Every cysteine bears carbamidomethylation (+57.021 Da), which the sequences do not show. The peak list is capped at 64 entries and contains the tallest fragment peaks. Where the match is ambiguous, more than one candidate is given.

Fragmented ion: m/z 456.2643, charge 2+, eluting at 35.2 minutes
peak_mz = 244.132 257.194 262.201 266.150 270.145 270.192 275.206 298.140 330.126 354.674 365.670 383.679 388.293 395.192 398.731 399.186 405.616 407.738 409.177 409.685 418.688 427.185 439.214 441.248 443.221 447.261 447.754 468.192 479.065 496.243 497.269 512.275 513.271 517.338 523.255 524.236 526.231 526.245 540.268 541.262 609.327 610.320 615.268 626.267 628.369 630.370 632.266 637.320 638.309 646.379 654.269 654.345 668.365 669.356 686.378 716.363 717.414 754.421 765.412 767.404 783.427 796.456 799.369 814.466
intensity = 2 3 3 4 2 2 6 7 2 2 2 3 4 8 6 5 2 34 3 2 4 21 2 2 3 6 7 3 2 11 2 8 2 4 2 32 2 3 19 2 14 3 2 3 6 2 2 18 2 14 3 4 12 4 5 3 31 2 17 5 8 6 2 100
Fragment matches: 275.206 y(2) +KK, 388.293 y(3) +L, 517.338 y(4) +E, 646.379 y(5) +E, 717.414 y(6) +A, 814.466 y(7) +P, 407.738 y(7)²⁺, 266.150 b(3) +PPA, 395.192 b(4) +E, 524.236 b(5) +E, 637.320 b(6) +L, 765.412 b(7) +K, 628.369 y(5)-H2O, 796.456 y(7)-H2O, 398.731 y(7)-H2O²⁺, 496.243 a(5), 609.327 a(6), 447.261 precursor-H2O²⁺, 447.754 precursor-NH3²⁺, 298.140 int PAE, 427.185 int PAEE, 540.268 int PAEEL, 668.365 int PAEELK
Interpretation: PPAEELKK
Match probability: 0.55
Runners-up: PAPEELKK (prob. 0.20)
The order of two neighbouring residues is in doubt.

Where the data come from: The sample material stems from Adineta vaga. The sample: material: whole animal soluble protein extract. Protein digestion was performed with trypsin. Source instrument: timsTOF Pro.